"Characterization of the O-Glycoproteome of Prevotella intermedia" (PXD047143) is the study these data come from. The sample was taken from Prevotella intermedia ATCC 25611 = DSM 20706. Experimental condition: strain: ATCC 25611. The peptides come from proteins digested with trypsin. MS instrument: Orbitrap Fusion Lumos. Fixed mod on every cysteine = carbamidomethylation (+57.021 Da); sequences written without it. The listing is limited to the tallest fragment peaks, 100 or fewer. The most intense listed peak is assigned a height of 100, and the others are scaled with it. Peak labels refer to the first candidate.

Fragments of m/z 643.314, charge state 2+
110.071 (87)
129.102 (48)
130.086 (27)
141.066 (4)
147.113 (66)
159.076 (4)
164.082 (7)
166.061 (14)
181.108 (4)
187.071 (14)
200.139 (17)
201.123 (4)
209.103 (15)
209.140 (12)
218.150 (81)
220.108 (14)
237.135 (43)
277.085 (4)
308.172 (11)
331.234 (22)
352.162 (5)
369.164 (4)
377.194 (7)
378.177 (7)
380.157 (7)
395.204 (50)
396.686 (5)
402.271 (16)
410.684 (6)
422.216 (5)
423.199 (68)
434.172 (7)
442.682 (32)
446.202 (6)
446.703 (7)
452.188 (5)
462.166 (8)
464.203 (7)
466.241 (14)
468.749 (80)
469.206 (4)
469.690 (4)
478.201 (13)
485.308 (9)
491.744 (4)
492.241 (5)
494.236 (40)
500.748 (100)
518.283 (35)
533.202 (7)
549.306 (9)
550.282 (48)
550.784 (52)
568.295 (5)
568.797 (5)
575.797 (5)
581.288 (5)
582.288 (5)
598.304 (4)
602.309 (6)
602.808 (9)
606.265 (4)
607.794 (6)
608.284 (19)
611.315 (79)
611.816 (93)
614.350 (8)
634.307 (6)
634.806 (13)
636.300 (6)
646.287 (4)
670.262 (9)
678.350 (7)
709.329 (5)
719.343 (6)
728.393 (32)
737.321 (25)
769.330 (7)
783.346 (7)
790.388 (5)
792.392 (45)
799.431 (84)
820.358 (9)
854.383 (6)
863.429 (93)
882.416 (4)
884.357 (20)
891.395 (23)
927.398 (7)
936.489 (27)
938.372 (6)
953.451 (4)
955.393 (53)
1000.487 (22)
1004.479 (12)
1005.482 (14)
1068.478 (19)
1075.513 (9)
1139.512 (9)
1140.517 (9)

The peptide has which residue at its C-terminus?
Lysine (K)

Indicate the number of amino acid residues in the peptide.
12 residues.

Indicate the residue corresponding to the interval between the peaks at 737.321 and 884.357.
The match is methionine (M) with oxidation: gap 147.036, residue mass 147.035.

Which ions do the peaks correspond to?
ion	m/z
y1 +K	147.11
y2 +A	218.15
y3 +L	331.23
y4 +A	402.27
y5 +M[Oxidation]	549.31
y6 +E	678.35
y7 +N	792.39
y8 +A	863.43
y9 +H	1000.49
y9++	500.75
y10++ +V	550.28
y11++ +D	607.79
b2 +AD	187.07
b4 +VH	423.20
b5 +A	494.24
b6 +N	608.28
b7 +E	737.32
b7++	369.16
b8 +M[Oxidation]	884.36
b8++	442.68
b9 +A	955.39
b9++	478.20
b10 +L	1068.48
b11 +A	1139.51
y1-H2O	129.10
y1-NH3	130.09
y2-H2O	200.14
y2-NH3	201.12
y5-CH4SO	485.31
y6-CH4SO	614.35
y7-CH4SO	728.39
y8-CH4SO	799.43
y9-CH4SO	936.49
y9-CH4SO++	468.75
y9-H2O++	491.74
y10-CH4SO++	518.28
y11-CH4SO++	575.80
b8-CH4SO	820.36
b8-NH3++	434.17
b9-CH4SO	891.40
b9-NH3	938.37
b9-NH3++	469.69
b10-CH4SO	1004.48
b11-CH4SO	1075.51
a2	159.08
a4	395.20
a5	466.24
a7	709.33
a9	927.40
prec-CH4SO++	611.32
prec-H2O++	634.31
prec-NH3++	634.81
internal HA-CO	181.11
internal HA	209.10
internal VH-CO	209.14
internal VH	237.14
internal EM[Oxidation]	277.09
internal VHA	308.17
internal DVH	352.16
internal VHAN	422.22
internal HANE	452.19
internal ANEM[Oxidation]	462.17
immonium H	110.07
y9-H2O++ iso1	492.24
y10++ iso1	550.78
prec-CH4SO++ iso1	611.82
b10-CH4SO iso1	1005.48
b11 iso1	1140.52

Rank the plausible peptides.
ADVHANEM[Oxidation]ALAK (very strong)

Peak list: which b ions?
b2, b4, b5, b6, b7, b8, b9, b10 and b11.

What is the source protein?
Efflux transporter outer membrane subunit (D2S45_00540, A0A3R8G7R4), residues 283 to 294 (other genes whose proteins hold it: 13).

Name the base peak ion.
m/z 500.748 represents y9++, namely the last 9 residues (HANEMALAK), charge 2+.